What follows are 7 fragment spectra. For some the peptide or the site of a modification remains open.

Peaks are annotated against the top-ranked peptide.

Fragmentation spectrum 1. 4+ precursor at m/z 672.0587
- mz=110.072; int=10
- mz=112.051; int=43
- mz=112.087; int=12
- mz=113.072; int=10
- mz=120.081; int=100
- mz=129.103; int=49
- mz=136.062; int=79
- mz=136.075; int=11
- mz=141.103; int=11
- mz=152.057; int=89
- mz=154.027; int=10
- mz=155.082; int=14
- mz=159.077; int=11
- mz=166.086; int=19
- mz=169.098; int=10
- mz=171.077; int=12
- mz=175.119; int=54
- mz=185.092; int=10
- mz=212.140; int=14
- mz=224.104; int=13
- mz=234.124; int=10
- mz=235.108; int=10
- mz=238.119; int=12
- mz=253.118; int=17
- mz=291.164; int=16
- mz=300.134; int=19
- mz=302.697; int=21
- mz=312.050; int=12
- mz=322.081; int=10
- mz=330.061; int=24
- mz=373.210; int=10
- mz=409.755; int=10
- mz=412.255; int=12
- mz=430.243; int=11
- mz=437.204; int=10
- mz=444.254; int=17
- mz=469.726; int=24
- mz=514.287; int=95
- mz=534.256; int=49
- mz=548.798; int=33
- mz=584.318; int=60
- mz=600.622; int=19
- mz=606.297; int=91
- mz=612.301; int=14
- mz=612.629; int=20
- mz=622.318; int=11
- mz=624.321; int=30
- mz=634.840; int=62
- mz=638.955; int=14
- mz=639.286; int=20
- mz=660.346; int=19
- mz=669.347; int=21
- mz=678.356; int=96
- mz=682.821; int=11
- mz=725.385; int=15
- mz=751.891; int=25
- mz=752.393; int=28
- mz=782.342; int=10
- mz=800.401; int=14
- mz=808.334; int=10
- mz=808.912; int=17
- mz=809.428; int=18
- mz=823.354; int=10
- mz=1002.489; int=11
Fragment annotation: 175.119 is y1 +R, 444.254 is y4 +PAT, 430.243 is y8++, 514.287 is y10++ +PA, 534.256 is y15+++, 782.342 is b7, 548.798 is y11-H3PO4++, 584.318 is y12-H3PO4++, 634.840 is y13-H3PO4++, 678.356 is y14-H3PO4++, 751.891 is y15-H3PO4++, 808.912 is y16-H3PO4++, 212.140 is b2-H2O, 412.255 is b4-H2O, 112.087 is R-NH3 immonium, 120.081 is F immonium, 752.393 is y15-H3PO4++ isotope
Candidate sequences:
1. KTSIS[Phospho]ANTSNFSTAS[Phospho]PATASRPATR via the M+1 peak	0.40
2. KTS[Phospho]ISANTSNFSTAS[Phospho]PATASRPATR via the M+1 peak	0.30
3. KT[Phospho]SISANTSNFSTAS[Phospho]PATASRPATR via the M+1 peak	0.15
Neutral mass: 2684.206 Da (M+1 peak)

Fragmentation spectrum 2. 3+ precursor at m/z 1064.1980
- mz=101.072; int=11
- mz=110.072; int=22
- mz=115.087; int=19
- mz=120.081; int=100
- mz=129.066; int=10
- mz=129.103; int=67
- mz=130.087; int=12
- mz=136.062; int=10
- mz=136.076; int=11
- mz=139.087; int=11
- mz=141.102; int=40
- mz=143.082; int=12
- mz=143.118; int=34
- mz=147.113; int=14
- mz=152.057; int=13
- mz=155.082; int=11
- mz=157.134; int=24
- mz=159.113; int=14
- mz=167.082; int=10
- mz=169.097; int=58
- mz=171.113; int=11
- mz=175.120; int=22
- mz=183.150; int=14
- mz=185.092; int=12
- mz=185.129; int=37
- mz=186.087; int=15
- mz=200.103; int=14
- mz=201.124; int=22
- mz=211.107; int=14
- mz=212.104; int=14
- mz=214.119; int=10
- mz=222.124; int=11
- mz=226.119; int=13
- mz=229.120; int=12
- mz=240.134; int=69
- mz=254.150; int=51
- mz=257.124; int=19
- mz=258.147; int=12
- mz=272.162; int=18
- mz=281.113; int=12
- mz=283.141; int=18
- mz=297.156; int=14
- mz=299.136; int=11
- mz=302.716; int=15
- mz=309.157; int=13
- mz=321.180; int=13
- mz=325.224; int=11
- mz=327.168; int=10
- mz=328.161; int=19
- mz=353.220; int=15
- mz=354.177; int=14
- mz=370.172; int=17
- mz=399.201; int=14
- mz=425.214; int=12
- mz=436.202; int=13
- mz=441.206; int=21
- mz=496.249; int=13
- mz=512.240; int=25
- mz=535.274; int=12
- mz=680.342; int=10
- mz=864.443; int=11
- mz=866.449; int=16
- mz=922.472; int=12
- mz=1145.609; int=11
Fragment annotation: 147.113 is y1 +K, 321.180 is y3 +SS, 436.202 is y4 +D, 535.274 is y5 +V, 864.443 is y8 +ESI, 1145.609 is y11 +PAI, 258.147 is b2 +EK, 129.103 is y1-H2O, 130.087 is y1-NH3, 240.134 is b2-H2O, 327.168 is b3-H3PO4, 110.072 is H immonium, 136.076 is Y immonium
Candidate sequences:
1. EKS[Phospho]PPGYHDGRPVIMVLSPAIESIVDSSK via the M+2 peak	0.40
2. EKSPPGYHDGRPVIMVLS[Phospho]PAIESIVDSSK via the M+2 peak	0.25
3. EKSPPGY[Phospho]HDGRPVIMVLSPAIESIVDSSK via the M+2 peak	0.25
Taxon: Neurospora crassa | Neutral mass: 3189.572 Da (M+2 peak)

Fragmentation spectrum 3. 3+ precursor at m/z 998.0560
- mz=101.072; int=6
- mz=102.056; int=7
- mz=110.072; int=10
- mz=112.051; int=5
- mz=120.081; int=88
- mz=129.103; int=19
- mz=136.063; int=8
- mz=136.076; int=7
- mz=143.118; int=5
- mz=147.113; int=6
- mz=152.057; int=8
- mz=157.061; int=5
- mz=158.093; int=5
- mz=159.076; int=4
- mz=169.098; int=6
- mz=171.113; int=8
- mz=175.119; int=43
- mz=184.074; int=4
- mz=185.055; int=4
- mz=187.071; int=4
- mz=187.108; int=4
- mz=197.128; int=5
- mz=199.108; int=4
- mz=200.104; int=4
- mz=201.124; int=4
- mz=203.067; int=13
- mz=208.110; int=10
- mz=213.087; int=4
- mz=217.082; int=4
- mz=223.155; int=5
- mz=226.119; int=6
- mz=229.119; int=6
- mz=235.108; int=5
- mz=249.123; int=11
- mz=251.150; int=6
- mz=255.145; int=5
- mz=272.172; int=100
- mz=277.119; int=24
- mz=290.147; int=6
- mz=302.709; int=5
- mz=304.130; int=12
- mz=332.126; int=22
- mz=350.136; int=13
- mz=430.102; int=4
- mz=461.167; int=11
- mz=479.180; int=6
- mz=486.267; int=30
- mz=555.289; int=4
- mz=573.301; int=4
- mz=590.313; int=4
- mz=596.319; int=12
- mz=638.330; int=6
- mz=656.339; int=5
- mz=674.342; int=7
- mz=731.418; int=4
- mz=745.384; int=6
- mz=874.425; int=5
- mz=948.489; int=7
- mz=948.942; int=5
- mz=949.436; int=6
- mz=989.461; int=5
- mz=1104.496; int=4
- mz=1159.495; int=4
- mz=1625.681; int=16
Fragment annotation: 175.119 is y1 +R, 290.147 is y2 +D, 486.267 is y4 +PV, 573.301 is y5 +S, 674.342 is y6 +T, 745.384 is y7 +A, 874.425 is y8 +E, 989.461 is y9 +D, 1104.496 is y10 +D, 430.102 is b3 +S[Phospho]DF, 158.093 is y1-NH3, 555.289 is y5-H2O, 656.339 is y6-H2O, 185.055 is b2-H3PO4, 332.126 is b3-H3PO4, 461.167 is b4-H3PO4, 102.056 is E immonium, 120.081 is F immonium
Candidate sequences:
1. S[Phospho]DFEFNGLDDDKELT[Phospho]DDEATSPVDR via the M+2 peak	0.80
2. S[Phospho]DFEFN[Deamidated]GLDDDKELT[Phospho]DDEATSPVDR via the M+1 peak	0.15
Taxon: Neurospora crassa | Neutral mass: 2991.146 Da (M+2 peak)

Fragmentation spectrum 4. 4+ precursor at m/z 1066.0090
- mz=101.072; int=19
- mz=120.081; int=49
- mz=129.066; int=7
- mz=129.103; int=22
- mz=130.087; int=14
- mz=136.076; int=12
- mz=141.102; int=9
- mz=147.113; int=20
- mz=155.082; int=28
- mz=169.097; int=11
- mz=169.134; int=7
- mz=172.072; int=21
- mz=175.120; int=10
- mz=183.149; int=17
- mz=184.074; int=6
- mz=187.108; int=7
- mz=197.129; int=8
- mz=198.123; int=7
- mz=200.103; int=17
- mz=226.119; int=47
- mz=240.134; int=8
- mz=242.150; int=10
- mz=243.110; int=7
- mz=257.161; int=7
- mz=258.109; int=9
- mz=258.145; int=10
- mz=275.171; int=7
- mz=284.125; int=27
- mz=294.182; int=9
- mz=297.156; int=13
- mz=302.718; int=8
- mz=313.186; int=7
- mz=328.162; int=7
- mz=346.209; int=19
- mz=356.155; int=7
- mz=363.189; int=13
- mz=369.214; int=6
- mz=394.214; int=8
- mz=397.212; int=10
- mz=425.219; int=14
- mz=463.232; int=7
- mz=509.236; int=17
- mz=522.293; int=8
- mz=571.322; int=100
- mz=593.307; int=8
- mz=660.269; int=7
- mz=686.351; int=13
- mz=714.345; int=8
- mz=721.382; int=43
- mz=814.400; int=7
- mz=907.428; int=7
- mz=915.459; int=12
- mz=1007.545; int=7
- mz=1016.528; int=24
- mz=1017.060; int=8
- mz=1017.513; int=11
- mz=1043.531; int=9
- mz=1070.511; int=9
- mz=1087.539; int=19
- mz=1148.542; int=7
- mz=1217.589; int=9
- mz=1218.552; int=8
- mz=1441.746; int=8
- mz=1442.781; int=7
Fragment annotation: none made
Candidate sequences: no confident match
Neutral mass: 4260.007 Da

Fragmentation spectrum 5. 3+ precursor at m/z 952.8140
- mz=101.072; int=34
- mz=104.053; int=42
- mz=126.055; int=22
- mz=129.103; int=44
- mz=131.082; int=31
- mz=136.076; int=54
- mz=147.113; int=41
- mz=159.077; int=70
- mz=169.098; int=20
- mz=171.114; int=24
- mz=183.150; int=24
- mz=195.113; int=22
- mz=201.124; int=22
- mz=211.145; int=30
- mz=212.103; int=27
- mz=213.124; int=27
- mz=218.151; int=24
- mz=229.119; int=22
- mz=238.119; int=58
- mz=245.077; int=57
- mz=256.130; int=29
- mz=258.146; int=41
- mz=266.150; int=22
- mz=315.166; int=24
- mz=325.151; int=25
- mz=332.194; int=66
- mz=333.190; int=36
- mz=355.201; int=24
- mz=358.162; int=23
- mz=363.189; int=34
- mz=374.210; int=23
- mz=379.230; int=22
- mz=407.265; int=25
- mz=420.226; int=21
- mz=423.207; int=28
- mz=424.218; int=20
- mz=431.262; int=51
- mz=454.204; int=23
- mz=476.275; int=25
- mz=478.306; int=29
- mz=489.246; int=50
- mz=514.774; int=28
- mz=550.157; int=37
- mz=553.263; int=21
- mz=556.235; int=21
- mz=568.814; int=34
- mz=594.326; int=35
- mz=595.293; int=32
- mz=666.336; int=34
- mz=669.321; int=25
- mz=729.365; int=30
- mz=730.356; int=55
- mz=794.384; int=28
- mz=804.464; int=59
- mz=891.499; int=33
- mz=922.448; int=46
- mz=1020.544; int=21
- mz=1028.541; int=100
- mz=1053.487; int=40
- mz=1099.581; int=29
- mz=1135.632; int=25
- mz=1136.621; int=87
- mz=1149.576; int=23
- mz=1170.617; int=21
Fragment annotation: 147.113 is y1 +K, 363.189 is y3 +SE, 476.275 is y4 +L, 1028.541 is y10, 514.774 is y10++, 1099.581 is y11 +A, 1170.617 is y12 +A, 129.103 is y1-H2O, 258.146 is y2-H2O, 1135.632 is y24-NH3++, 550.157 is b5-H2O, 101.072 is Q immonium
Candidate sequences:
1. SDS[Phospho]PTPPAIVSPGTVVVAAPNGGQVLSEK via the M+2 peak	0.25
2. SDSPT[Phospho]PPAIVSPGTVVVAAPNGGQVLSEK via the M+2 peak	0.20
3. S[Phospho]DSPTPPAIVSPGTVVVAAPNGGQVLSEK via the M+2 peak	0.10
Neutral mass: 2855.420 Da (M+2 peak)

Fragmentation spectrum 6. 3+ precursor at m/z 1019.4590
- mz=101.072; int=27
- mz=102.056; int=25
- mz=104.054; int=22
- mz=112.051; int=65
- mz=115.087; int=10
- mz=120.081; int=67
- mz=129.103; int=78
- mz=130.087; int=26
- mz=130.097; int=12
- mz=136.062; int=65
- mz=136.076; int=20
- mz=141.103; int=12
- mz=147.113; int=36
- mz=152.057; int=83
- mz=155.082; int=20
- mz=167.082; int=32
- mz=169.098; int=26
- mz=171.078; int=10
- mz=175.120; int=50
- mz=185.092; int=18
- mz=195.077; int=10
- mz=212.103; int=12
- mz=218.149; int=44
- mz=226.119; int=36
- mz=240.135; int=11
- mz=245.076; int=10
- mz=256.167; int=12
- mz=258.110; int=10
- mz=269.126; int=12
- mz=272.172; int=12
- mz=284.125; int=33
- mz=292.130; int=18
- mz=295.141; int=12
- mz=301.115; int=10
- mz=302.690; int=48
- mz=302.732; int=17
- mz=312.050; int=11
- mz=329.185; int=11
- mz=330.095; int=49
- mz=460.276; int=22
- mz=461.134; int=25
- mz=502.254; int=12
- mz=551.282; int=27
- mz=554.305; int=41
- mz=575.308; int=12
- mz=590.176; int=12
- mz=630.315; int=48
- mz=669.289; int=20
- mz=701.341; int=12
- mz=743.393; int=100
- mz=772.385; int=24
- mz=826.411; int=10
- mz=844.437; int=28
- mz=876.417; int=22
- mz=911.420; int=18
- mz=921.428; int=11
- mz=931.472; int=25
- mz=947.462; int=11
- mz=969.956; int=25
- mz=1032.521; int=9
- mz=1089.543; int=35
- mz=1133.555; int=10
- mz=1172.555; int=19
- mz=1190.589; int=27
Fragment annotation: 147.113 is y1 +K, 218.149 is y2 +A, 460.276 is y4 +LE, 575.308 is y5 +D, 743.393 is y7 +PA, 844.437 is y8 +T, 931.472 is y9 +S, 1032.521 is y10 +T, 1089.543 is y11 +G, 1190.589 is y12 +T, 129.103 is y1-H2O, 130.087 is y1-NH3, 329.185 is y3-H2O, 284.125 is internal-PAD, 301.115 is internal-GQD, 101.072 is Q immonium, 102.056 is E immonium
Candidate sequences:
1. KTAS[Phospho]RDTS[Phospho]ILGSTSGQDTGTSTPADLEAK via the M+1 peak	0.10
2. KTASRDT[Phospho]S[Phospho]ILGSTSGQDTGTSTPADLEAK via the M+1 peak	0.10
3. KTASRDTS[Phospho]ILGS[Phospho]TSGQDTGTSTPADLEAK via the M+1 peak	0.05
4. KT[Phospho]ASRDTS[Phospho]ILGSTSGQDTGTSTPADLEAK via the M+1 peak	0.05
Neutral mass: 3055.355 Da (M+1 peak)

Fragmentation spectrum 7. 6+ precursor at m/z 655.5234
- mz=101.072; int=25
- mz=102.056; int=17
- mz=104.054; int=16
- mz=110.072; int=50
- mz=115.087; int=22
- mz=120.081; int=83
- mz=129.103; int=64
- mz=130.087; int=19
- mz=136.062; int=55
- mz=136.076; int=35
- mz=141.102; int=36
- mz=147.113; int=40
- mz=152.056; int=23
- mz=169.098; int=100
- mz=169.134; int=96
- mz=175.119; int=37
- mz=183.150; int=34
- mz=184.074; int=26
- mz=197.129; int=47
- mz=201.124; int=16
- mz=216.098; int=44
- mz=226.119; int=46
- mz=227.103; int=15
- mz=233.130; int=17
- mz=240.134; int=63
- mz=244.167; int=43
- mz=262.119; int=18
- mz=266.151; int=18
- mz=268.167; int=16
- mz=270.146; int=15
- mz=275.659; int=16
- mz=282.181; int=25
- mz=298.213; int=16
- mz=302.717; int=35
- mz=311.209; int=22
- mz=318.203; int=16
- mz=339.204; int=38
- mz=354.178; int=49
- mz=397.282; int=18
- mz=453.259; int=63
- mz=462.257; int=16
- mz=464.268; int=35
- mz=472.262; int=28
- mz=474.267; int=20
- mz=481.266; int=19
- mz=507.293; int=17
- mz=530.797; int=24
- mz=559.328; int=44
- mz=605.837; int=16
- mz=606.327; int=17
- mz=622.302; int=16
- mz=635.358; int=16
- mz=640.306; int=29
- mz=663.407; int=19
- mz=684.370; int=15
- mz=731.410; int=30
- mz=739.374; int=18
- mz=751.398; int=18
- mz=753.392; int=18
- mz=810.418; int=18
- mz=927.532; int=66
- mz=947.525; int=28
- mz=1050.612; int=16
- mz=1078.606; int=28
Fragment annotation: 147.113 is y1 +K, 244.167 is y2 +P, 559.328 is y5 +PAF, 731.410 is y7 +AT, 927.532 is y9 +PV, 464.268 is y9++, 453.259 is b4, 275.659 is b5++ +P, 1078.606 is b10, 129.103 is y1-H2O, 130.087 is y1-NH3, 810.418 is y15-H2O++, 481.266 is b9-H2O++, 530.797 is b10-H2O++, 1050.612 is a10, 240.134 is internal-PAA, 268.167 is internal-VPA, 270.146 is internal-ATP, 282.181 is internal-PAL, 339.204 is internal-QPI, 354.178 is internal-PQQ, 507.293 is internal-PAQPI, 101.072 is Q immonium, 120.081 is F immonium, 136.076 is Y immonium
Candidate sequences:
1. RPAQPIQTSVPAAVPALPQQPAAYAS[Phospho]PVIPVATPAFPK via the M+1 peak	0.20
2. RPAQPIQTS[Phospho]VPAAVPALPQQPAAYASPVIPVATPAFPK via the M+1 peak	0.20
3. RPAQPIQTSVPAAVPALPQQPAAY[Phospho]ASPVIPVATPAFPK via the M+1 peak	0.10
4. RPAQPIQT[Phospho]SVPAAVPALPQQPAAYASPVIPVATPAFPK via the M+1 peak	0.10
Neutral mass: 3927.097 Da (M+1 peak)

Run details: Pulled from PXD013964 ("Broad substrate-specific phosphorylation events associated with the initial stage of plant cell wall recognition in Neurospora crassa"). The sample was sourced from Neurospora crassa. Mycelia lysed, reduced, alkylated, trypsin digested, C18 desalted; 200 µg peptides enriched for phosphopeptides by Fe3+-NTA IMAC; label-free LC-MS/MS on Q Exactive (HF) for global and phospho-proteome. The proteins were cleaved with trypsin.